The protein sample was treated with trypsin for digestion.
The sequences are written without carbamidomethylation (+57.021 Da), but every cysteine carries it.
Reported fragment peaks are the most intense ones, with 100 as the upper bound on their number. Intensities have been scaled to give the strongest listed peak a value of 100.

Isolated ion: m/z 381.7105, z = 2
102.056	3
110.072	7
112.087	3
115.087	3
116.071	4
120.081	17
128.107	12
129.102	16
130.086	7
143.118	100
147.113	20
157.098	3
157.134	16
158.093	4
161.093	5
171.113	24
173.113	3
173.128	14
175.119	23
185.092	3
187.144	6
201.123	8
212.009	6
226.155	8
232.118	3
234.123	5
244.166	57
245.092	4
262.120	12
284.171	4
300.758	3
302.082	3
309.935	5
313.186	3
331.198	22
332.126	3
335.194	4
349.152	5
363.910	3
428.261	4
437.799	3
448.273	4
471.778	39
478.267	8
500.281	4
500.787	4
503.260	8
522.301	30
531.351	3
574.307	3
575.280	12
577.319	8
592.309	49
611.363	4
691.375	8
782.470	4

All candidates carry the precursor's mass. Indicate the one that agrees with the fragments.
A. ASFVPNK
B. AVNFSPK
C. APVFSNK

Choose B, AVNFSPK.

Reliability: 99%
Labelled peaks: a2 at 143.118, y2 at 244.166, y5 at 592.309, b2 at 171.113, y3 at 331.198, y1 at 147.113, imm F at 120.081, y1-H2O at 129.102, y5-NH3 at 575.280, internal-NF at 262.120, y2-H2O at 226.155, y4 at 478.267, y6 at 691.375, y1-NH3 at 130.086, internal-NF-CO at 234.123, internal-NFS at 349.152, internal-SP at 185.092, y3-H2O at 313.186, internal-SP-CO at 157.098